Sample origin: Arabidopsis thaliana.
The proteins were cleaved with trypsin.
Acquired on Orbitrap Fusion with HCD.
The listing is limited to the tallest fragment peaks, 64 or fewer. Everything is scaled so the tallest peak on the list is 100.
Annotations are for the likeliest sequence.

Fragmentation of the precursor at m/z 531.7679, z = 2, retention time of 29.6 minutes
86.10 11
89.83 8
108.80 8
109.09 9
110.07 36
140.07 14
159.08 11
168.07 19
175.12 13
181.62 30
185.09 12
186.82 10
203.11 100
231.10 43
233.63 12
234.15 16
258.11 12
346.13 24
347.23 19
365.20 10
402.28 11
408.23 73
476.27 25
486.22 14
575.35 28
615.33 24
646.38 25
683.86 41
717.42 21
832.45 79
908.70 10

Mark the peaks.
234.15 is y2, 347.23 is y3, 476.27 is y4, 575.35 is y5, 646.38 is y6, 717.42 is y7, 832.45 is y8, 231.10 is b2, 346.13 is b3, 203.11 is a2, 258.11 is int(DAA), 86.10 is imm(L/I)

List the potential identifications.
TEDAAVELSK (confidence 99%)

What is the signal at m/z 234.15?
Peak m/z 234.15 -> y2: the last 2 residues (SK), charge 1+.

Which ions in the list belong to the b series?
b2 and b3.

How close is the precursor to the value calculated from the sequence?
Compared with the calculated m/z (531.7693), the error amounts to -2.7 ppm.